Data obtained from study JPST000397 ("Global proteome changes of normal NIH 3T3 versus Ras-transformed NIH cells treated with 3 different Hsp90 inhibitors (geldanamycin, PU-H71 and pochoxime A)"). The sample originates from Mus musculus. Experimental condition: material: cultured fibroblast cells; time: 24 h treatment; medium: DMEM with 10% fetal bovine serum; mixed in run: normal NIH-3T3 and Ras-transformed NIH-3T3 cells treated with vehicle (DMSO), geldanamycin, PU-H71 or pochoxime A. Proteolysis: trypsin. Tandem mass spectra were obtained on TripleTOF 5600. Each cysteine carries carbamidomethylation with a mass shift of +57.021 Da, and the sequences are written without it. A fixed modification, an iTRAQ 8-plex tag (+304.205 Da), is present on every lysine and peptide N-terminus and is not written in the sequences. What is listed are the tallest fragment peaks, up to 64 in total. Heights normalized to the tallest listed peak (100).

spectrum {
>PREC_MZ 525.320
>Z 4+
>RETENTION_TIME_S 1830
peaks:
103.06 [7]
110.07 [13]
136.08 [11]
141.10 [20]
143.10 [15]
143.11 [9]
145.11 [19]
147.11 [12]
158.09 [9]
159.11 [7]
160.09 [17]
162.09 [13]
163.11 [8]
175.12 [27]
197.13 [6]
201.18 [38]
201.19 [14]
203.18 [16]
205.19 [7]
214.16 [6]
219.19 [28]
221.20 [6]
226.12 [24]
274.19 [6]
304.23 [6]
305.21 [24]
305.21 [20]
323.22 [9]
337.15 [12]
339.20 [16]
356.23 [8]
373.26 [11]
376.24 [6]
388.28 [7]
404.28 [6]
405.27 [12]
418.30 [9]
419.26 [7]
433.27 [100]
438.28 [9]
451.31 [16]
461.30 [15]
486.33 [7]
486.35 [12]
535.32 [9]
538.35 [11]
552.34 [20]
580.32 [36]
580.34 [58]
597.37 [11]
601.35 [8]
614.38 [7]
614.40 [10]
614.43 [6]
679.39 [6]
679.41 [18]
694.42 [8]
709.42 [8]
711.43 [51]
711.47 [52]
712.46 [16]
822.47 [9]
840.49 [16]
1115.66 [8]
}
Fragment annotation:
158.09	y1-NH3
175.12	y1
274.19	y2
339.20	int. PQL
356.23	y6++
373.26	y3
405.27	a1
433.27	b1
486.35	y4
552.34	a2
580.34	b2
597.37	y5-NH3
614.40	y5
679.41	b3
694.42	b6++
840.49	y7
Best match: QFVFKEPQLVVR
Assignment confidence: almost certain, 99%
Lower-ranked matches: none found
PTMs: only the fixed ones
Chemical formula: C85[13C]14H160N24[15N]2O23
Theoretical neutral mass: 2097.2560 Da
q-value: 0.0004
Protein match: Alpha-ketoglutarate-dependent dioxygenase alkB homolog 3 (Alkbh3, Q8K1E6)
Residues: 53-64
Species: Mus musculus